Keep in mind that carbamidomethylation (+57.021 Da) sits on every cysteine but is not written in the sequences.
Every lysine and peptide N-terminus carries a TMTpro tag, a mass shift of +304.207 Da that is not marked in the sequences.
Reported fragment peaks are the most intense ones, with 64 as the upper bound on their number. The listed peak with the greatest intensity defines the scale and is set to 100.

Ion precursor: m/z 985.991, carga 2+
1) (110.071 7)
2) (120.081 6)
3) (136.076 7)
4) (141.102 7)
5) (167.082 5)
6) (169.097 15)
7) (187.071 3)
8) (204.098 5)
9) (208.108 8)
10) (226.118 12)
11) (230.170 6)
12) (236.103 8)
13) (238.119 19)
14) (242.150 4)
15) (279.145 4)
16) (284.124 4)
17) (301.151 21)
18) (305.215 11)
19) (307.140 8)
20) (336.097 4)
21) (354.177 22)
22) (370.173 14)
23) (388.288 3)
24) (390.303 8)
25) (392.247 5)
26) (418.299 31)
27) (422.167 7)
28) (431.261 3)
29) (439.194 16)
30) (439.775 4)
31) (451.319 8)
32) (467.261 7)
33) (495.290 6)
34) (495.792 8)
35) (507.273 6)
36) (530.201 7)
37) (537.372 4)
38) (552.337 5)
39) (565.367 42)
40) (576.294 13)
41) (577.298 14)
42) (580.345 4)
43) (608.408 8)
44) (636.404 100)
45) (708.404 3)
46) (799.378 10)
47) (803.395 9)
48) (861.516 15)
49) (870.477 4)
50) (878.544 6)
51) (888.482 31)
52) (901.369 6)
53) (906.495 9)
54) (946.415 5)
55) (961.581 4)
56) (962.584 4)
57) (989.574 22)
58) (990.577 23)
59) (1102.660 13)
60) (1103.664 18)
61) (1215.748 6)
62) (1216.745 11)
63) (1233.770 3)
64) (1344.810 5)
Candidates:
* LFAPQQILQCS(+79.97)PAN | 99%
PTMs: phosphorylation on S11
Chemical formula: C78[13C]7H137N20[15N]2O27PS
Calculated mass: 1969.9657 Da
Bond coverage: 9 of 13
Protein: Thymidine kinase, cytosolic (TK1, P04183)
Stretches of unproven order: P4-Q5, Q9-S11, A13-N14
Ions assigned: 204.10 -> y2 | 301.15 -> y3 | 418.30 -> b1 | 565.37 -> b2 | 636.40 -> b3 | 861.52 -> b5 | 989.57 -> b6 | 1102.66 -> b7 | 1215.75 -> b8 | 187.07 -> y2-NH3 | 284.12 -> y3-NH3 | 370.17 -> y4-H3PO4 | 530.20 -> y5-H3PO4 | 390.30 -> a1 | 537.37 -> a2 | 608.41 -> a3 | 961.58 -> a6 | 141.10 -> internal AP-CO | 169.10 -> internal AP | 226.12 -> internal PQ | 242.15 -> internal QI | 336.10 -> internal S(+79.97)PA | 354.18 -> internal PQQ | 467.26 -> internal PQQI | 580.35 -> internal PQQIL | 708.40 -> internal PQQILQ | 120.08 -> immonium F | 305.22 -> whole tag | 962.58 -> a6 M+1 | 990.58 -> b6 M+1

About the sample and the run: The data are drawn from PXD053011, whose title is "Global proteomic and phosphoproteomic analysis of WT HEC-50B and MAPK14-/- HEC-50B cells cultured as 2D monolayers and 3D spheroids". The sample was obtained from Homo sapiens. Conditions of this sample: strain: HEC-50B; material: cells; time: 12 days culture; extract: phosphopeptides (Fe-NTA enrichment); mixed conditions: wild type and MAPK14 knockout, 2D monolayer and 3D spheroid; fraction: 1. Peptides were generated by digestion with trypsin. MS2 spectra: HCD, acquired on Orbitrap Exploris 480.